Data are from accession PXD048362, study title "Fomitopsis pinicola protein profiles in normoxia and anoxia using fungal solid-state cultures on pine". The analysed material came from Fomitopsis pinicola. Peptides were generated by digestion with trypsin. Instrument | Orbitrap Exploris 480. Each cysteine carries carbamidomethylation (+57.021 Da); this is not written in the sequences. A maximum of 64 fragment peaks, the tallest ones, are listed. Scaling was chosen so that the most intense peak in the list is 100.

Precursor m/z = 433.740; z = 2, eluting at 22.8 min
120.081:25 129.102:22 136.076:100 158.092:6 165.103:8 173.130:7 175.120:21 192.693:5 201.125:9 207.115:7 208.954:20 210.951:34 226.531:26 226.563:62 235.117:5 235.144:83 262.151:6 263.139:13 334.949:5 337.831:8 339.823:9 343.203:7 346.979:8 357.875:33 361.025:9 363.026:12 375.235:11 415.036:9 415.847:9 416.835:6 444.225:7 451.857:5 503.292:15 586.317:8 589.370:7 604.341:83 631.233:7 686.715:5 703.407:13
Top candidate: YVTAGLSR (0.99)
Monoisotopic mass: 865.4658 Da; Cleavages seen: 6 of 7; Observed mass: 865.465 Da
Fragment ions: 136.076 is imm(Y) | 235.144 is a2 | 604.341 is y6 | 175.120 is y1 | 503.292 is y5 | 703.407 is y7 | 263.139 is b2 | 375.235 is y3 | 201.125 is int. VT | 343.203 is y7-H2O^2 | 173.130 is int. VT-CO | 158.092 is y1-NH3 | 262.151 is y2